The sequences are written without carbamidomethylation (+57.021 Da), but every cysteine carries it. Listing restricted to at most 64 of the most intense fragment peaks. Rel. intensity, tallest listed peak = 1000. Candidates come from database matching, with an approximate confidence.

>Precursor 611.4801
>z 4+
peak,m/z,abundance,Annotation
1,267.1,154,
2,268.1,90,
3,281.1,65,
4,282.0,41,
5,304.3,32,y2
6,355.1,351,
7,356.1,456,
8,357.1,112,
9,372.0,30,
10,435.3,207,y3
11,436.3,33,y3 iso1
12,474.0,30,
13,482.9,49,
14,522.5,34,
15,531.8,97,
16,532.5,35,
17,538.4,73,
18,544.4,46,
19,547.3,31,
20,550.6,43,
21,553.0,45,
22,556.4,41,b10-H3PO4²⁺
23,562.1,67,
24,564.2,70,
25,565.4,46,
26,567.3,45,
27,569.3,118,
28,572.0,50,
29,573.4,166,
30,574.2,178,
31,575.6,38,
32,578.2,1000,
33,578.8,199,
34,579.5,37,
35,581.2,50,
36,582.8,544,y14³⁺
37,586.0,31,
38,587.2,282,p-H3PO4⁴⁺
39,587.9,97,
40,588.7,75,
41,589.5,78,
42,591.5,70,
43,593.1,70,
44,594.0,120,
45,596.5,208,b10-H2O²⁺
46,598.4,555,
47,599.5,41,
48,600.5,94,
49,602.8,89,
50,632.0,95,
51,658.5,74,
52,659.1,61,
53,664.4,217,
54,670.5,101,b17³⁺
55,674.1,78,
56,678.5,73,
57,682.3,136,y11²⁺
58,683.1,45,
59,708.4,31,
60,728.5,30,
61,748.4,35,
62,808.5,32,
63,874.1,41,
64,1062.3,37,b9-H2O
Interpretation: EAEHDDS[Phospho]DTEGKQENNEMER (confidence 85%) / EAEHDDSDT[Phospho]EGKQENNEMER (confidence 10%)
Mods: phosphorylation on S7; Theoretical neutral mass: 2441.8915 Da; Precursor mass error: -0.1 ppm; Backbone bonds with an ion: 4 of 19; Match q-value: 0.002; Observed mass: 2441.891 Da

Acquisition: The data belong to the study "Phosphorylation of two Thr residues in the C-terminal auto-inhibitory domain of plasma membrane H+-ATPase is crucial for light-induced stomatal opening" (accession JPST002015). The biological material was derived from Arabidopsis thaliana. The sample was digested using trypsin. Run on LTQ Orbitrap. Fragment m/z values are accurate only to about 0.5.